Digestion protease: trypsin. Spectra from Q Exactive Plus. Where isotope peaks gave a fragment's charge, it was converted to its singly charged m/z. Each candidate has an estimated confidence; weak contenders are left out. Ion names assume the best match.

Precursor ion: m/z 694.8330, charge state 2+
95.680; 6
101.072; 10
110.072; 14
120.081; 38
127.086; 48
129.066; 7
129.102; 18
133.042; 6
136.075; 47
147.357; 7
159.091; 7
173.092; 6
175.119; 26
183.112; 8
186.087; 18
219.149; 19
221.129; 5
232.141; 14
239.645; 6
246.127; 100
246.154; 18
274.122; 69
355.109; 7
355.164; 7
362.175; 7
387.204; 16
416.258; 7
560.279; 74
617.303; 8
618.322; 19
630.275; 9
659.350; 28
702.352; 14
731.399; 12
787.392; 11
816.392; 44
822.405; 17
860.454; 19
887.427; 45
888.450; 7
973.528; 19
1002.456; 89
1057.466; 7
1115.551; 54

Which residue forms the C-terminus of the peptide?
R = arginine.

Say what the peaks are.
{"int. AG-28": 101.07, "int. AG": 129.07, "a(1)": 133.04, "y(1)": 175.12, "int. AN": 186.09, "y(2)": 232.14, "a(2)": 246.13, "b(2)": 274.12, "b(3)": 387.20, "y(4)": 416.26, "y(7)": 702.35, "y(8)": 816.39, "y(9)": 887.43, "y(10)": 1002.46, "y(11)": 1115.55}

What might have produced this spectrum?
- C(+57.02)LLDANGNDLAGR: 99%

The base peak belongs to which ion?
It is a(2) at m/z 246.127: the first 2 residues (CL), charge 1+, minus CO.

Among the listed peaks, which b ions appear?
b2 and b3.

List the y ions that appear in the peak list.
y1, y2, y4, y7, y8, y9, y10 and y11.

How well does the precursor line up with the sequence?
The theoretical value, m/z 694.8330, yields a relative error of 0.0 ppm.